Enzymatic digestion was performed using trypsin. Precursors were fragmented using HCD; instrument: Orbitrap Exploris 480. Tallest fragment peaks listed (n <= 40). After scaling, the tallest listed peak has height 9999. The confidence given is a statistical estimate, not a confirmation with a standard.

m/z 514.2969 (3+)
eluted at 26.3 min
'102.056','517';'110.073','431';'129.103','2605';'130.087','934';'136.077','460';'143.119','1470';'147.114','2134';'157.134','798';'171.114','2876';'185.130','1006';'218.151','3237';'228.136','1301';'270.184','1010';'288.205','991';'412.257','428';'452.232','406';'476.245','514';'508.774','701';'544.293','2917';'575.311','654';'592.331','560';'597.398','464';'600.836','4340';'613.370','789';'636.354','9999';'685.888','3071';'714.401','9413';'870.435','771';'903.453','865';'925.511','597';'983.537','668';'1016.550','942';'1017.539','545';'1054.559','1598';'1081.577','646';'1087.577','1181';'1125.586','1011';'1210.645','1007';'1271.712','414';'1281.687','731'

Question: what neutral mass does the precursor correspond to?
Evaluating 3 × (m/z − 1.00728) gives 1539.869 Da.

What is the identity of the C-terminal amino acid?
K, lysine.

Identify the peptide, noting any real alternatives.
LGVALALGRDVEEAK
How sure: 99%
Lower-ranked matches: none in contention

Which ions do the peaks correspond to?
102.056 imm. E; 129.103 y1-H2O; 130.087 y1-NH3; 143.119 a2; 147.114 y1; 157.134 int AL-CO; 171.114 b2; 185.130 int AL; 218.151 y2; 228.136 int GVA; 270.184 b3; 452.232 y8^2+; 476.245 y4; 508.774 y9^2+; 544.293 y10^2+; 575.311 y5; 592.331 y11-NH3^2+; 600.836 y11^2+; 636.354 y12^2+; 685.888 y13^2+; 714.401 y14^2+; 903.453 y8; 1016.550 y9; 1087.577 y10; 1271.712 y12

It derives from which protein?
Formate-dependent phosphoribosylglycinamide formyltransferase (purT, A0A4P6HHF1, Solidesulfovibrio carbinolicus), residues 365 to 379.

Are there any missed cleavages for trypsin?
1, after R9.